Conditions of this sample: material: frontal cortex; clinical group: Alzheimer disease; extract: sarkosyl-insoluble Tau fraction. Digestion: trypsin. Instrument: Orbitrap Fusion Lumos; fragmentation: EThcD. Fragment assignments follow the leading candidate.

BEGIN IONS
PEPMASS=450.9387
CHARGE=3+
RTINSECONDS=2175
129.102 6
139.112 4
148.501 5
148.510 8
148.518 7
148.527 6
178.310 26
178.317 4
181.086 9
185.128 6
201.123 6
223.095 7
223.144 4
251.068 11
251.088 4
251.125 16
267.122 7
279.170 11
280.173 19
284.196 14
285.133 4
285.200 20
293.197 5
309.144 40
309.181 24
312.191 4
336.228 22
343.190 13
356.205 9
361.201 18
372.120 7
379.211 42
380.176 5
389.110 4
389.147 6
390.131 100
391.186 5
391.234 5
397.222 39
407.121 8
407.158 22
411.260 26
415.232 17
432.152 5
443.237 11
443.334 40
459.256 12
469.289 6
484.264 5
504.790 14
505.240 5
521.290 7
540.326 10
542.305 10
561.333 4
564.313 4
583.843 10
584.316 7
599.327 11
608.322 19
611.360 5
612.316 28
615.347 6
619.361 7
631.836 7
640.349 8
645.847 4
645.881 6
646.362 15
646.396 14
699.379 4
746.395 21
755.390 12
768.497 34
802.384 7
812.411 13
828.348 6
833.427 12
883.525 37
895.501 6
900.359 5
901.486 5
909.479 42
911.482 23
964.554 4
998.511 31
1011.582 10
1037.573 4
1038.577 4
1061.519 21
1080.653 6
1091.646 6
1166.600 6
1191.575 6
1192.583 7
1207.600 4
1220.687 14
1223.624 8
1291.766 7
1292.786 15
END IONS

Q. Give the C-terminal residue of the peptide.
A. The residue is lysine (K).

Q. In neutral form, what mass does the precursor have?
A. First m/z − 1.00728, then × 3: 1349.794 Da.

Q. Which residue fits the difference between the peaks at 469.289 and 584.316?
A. The residue mass of aspartate (D) is 115.027, which matches the gap of 115.027.

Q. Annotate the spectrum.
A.
812.411	y(7)
583.843	y(10)^2 +IKL
619.361	y(11)^2 +A
469.289	z(4)
584.316	z(5) +D
909.479	z(8) +LPD
1037.573	z(9) +K
185.128	b(2) +LA
443.334	c(4)
768.497	c(7) +LPD
883.525	c(8) +D
1011.582	c(9) +Q
611.360	c(11)^2 +IP
129.102	y(1)-H2O
1220.687	y(11)-NH3
1038.577	z(9)+H

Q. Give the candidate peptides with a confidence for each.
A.
#1 LAIKLPDDQIPK | almost certain

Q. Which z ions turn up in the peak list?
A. z4, z5, z8 and z9.

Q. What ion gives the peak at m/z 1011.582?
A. That peak, m/z 1011.582, is c(9): the first 9 residues (LAIKLPDDQ), charge 1+.

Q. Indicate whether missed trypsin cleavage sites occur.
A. Yes: after K4 (1 in all).